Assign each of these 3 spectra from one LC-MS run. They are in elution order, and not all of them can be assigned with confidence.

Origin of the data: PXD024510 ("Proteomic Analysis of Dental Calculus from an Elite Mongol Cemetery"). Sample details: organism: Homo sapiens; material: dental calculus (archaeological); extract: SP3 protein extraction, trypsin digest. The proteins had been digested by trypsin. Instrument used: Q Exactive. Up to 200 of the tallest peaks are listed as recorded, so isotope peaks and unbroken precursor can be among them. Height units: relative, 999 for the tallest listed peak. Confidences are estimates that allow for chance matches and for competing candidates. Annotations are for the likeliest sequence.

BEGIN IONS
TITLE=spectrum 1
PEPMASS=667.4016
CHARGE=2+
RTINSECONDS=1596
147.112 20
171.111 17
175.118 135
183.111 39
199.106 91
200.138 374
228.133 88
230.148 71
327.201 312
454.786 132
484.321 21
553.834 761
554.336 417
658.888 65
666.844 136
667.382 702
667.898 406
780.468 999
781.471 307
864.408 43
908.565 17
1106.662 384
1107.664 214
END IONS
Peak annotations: 171.11 is int PT-CO | 175.12 is y1 | 199.11 is int PT | 200.14 is a2 | 228.13 is b2 | 230.15 is int TK | 327.20 is int PTK | 454.79 is y8++ | 484.32 is y4 | 553.83 is y10++ | 554.34 is y10++ isotope | 658.89 is parent-NH3++ | 780.47 is y7 | 781.47 is y7 isotope | 908.57 is y8 | 1106.66 is y10 | 1107.66 is y10 isotope
Putative peptide: NLPTKPAQPVLR, 90%
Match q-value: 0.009

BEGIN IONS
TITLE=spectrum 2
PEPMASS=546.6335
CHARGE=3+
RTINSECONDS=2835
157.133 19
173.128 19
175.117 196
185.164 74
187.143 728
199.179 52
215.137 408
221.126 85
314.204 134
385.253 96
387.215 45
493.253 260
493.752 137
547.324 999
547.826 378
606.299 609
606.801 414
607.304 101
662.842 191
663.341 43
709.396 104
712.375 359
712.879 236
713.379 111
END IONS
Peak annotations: 175.12 is y1 | 187.14 is a2 | 215.14 is b2 | 314.20 is b3 | 387.22 is y6++ | 493.25 is y8++ | 493.75 is y8++ isotope | 606.30 is y10++ | 606.80 is y10++ isotope | 607.30 is y10++ 2nd isotope | 662.84 is y11++ | 663.34 is y11++ isotope | 712.38 is y12++ | 712.88 is y12++ isotope | 713.38 is y12++ 2nd isotope
Putative peptide: TIVLPEPDDDRVLR, 90%
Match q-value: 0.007

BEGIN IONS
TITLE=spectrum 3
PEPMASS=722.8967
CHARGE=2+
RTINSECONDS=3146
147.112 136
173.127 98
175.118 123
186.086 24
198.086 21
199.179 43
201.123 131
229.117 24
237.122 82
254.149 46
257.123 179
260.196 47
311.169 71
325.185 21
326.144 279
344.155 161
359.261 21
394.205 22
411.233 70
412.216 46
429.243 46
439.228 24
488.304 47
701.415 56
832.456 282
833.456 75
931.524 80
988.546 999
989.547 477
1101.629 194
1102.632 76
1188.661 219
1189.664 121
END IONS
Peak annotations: -
Putative peptide: none found